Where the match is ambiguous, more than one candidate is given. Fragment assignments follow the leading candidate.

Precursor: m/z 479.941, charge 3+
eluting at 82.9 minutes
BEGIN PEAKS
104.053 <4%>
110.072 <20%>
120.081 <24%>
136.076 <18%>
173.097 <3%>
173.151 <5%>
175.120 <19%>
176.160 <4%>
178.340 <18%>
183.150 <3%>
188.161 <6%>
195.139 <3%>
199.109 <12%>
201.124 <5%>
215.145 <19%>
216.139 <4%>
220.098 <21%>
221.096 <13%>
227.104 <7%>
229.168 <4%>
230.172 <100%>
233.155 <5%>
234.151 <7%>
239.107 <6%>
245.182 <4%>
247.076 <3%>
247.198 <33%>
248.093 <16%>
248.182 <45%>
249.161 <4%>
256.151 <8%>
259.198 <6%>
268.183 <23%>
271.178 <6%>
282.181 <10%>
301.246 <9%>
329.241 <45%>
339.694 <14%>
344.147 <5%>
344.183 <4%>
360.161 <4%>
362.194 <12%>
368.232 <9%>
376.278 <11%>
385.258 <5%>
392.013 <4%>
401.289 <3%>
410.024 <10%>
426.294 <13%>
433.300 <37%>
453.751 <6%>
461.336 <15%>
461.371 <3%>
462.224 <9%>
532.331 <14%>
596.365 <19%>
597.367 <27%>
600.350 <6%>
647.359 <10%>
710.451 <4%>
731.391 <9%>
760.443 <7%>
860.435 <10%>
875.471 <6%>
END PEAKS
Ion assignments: 104.053 imm M, 110.072 imm H, 175.120 y1, 230.172 intact tag, 271.178 y2-NH3, 282.181 b3^2, 301.246 a1, 329.241 b1, 339.694 b4^2, 344.147 internal DLD, 360.161 internal LDM, 401.289 y3, 426.294 b2, 453.751 b6^2, 532.331 y4, 647.359 y5, 760.443 y6, 875.471 y7
Interpretation: [+229.1629]-VPHDLDMLLR
Estimated probability: 0.99
Next best: none close
Calculated mass: 1436.8013 Da
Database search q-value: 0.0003
Source protein: Phospholipid transfer protein (PLTP, P55058)
Species: Homo sapiens
Neutral mass: 1436.801 Da

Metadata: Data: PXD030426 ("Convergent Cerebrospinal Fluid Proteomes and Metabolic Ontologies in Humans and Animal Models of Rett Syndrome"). Species in the dataset: Homo sapiens and Rattus norvegicus. The proteins had been digested by trypsin. Mass spectrometer: Orbitrap Fusion Lumos. Fragmentation method: HCD.